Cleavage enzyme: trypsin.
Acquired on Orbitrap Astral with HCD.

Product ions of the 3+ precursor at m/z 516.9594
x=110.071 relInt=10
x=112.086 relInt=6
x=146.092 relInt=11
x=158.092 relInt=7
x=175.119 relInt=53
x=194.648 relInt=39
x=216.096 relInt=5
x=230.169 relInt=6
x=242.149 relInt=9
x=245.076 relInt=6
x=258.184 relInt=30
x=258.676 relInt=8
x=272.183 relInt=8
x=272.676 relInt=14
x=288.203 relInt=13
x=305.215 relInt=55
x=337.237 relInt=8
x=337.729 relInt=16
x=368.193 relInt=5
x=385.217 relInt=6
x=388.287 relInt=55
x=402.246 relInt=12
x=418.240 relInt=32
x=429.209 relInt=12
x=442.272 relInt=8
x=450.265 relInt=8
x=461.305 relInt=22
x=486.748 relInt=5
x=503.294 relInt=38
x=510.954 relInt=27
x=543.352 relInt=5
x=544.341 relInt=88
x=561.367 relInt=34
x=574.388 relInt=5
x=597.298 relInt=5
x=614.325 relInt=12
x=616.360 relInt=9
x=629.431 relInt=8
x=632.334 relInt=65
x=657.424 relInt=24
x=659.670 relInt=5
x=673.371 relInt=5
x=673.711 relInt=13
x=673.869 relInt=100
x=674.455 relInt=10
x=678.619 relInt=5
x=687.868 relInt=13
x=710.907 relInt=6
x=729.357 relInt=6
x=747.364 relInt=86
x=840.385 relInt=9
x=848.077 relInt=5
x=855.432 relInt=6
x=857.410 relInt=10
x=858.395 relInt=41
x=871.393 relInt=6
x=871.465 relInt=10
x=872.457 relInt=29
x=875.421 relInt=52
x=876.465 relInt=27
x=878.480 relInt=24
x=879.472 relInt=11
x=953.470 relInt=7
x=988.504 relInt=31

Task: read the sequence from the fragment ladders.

Precursor m/z = 516.9594, charge = 3+, neutral mass = 1547.856 Da.

y series, C-terminal end first, starting from the mass of water plus a proton (19.018):
y1 175.119: +156.101 = R
y2 288.203: +113.084 = L/I
y3 402.246: +114.043 = N
y4 503.294: +101.048 = T
y5 632.334: +129.040 = E
y6 747.364: +115.030 = D
y7 875.421: +128.057 = Q
y8 988.504: +113.083 = L/I
Final y -> MH+: 560.36 = possibly K(+304.21) + Q (order not shown)

b series, N-terminal residue first, counted from a proton (1.007):
b2 561.367: +560.360 = possibly K(+304.21) + Q (order not shown)
b3 674.455: +113.088 = L/I

These singly charged ions give only part of the sequence: <560.360>LQDETNLR. L stands for leucine or isoleucine, which have the same mass.

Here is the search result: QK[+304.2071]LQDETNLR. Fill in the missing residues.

560.360: QK[+304.2071], 560.361 by calculation
Peptide mass: 1547.859 Da (calculated).

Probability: 0.99
Ion assignments:
544.341,b2-NH3
747.364,y6
632.334,y5
305.215,tag ion
175.119,y1
875.421,y7
858.395,y7-NH3
503.294,y4
561.367,b2
988.504,y8
510.954,parent-H2O 3+
657.424,b3-NH3
337.729,b3 2+
272.676,b2-NH3 2+
288.203,y2
429.209,y7-H2O 2+
402.246,y3
614.325,y5-H2O
674.455,b3
857.410,y7-H2O
242.149,internal LQ
450.265,b5-H2O 2+
272.183,b2-H2O 2+
158.092,y1-NH3
729.357,y6-H2O
112.086,imm R-NH3
710.907,y9 2+
385.217,y3-NH3
245.076,internal DE
216.096,internal TN
543.352,b2-H2O